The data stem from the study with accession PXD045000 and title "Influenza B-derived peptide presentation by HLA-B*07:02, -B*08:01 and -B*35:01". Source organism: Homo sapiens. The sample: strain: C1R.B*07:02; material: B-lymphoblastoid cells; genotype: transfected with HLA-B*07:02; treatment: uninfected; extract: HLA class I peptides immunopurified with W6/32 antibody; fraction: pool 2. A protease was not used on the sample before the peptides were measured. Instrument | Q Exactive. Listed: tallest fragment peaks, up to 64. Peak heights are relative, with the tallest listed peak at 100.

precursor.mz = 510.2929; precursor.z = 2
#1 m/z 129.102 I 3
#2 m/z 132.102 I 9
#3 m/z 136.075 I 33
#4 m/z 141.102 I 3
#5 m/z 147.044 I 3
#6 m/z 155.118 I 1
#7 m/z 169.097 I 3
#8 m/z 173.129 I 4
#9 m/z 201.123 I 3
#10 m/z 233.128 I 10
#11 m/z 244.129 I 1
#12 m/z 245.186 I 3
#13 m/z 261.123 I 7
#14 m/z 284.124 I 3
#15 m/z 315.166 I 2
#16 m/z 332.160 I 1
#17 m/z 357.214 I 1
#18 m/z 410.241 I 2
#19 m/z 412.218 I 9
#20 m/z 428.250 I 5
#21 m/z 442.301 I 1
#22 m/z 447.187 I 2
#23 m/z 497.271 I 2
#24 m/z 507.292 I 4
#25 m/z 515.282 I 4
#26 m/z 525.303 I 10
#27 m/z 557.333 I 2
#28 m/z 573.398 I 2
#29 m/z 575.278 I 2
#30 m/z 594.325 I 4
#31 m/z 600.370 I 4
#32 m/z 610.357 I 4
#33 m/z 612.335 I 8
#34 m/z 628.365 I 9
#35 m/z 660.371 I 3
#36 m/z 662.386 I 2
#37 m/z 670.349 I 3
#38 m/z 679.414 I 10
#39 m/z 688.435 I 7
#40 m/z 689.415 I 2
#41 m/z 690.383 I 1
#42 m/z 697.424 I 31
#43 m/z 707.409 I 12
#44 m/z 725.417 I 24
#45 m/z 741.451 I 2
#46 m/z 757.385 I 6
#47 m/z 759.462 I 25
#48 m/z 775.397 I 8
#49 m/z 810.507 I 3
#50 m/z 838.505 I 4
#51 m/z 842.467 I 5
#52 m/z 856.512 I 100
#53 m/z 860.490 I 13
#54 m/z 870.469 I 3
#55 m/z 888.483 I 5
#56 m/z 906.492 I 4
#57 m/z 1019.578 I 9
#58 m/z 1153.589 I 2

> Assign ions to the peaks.
y1 = 132.102, y2 = 245.186, y5 = 573.398, y7 = 759.462, y8 = 856.512, b2 = 261.123, b3 = 332.160, b4 = 447.187, b5 = 575.278, b7 = 775.397, b8 = 888.483, y7-H2O = 741.451, y8-H2O = 838.505, b6-H2O = 670.349, b7-H2O = 757.385, b8-H2O = 870.469, a2 = 233.128, a8 = 860.490, parent = 1019.578, int PA-CO = 141.102, int PA = 169.097, int IS-CO = 173.129, int IS = 201.123, int DK = 244.129, int PAD = 284.124, int ADK = 315.166, int DKI = 357.214, int PADK = 412.218, int ADKI = 428.250, int KISI = 442.301, int PADKI = 525.303, int PADKIS = 612.335, imm. Y = 136.075

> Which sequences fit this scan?
YPADKISIL, 0.99

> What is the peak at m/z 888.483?
The ion at m/z 888.483 is b8, corresponding to the first 8 residues (YPADKISI), charge 1+.

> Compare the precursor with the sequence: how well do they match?
The expected m/z is 510.2922, making the error +1.3 ppm.